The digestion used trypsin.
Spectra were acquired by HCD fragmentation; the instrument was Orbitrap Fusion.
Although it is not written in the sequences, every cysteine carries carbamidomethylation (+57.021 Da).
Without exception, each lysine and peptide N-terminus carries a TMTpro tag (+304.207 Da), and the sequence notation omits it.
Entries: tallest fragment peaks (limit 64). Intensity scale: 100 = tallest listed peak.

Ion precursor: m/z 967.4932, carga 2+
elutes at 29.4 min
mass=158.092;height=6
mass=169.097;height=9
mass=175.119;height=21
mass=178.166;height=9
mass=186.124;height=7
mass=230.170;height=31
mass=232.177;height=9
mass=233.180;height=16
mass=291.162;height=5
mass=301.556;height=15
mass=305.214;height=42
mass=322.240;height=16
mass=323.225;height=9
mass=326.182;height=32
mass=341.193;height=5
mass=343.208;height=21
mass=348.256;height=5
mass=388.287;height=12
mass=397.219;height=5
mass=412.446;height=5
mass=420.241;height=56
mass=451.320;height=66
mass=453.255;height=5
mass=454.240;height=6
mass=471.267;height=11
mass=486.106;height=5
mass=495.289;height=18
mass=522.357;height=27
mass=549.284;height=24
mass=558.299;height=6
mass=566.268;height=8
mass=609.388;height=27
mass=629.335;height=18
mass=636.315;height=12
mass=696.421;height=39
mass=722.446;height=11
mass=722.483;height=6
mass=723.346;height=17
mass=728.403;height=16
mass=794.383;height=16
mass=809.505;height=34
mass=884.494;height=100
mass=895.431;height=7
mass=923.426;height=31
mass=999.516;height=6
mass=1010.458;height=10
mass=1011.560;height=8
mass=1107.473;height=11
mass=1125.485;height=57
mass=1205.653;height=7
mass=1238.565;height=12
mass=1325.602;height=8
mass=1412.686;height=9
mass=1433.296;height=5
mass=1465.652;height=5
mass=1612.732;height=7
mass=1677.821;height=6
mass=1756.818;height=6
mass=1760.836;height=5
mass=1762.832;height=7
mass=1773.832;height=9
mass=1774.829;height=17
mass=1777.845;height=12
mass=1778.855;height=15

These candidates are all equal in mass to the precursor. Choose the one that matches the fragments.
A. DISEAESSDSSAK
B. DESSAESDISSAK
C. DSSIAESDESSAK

B
Compare the matched b and y ions: 7 for A, 16 for B and 7 for C.

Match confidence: high, 99%
Ion assignments:
- 451.32: y1
- 522.36: y2
- 609.39: y3
- 696.42: y4
- 809.51: y5
- 1011.56: y7
- 420.24: b1
- 549.28: b2
- 636.32: b3
- 723.35: b4
- 794.38: b5
- 923.43: b6
- 1010.46: b7
- 1125.49: b8
- 1238.57: b9
- 1325.60: b10
- 1107.47: b8-18
- 1465.65: b12-18
- 895.43: a6
- 305.21: whole tag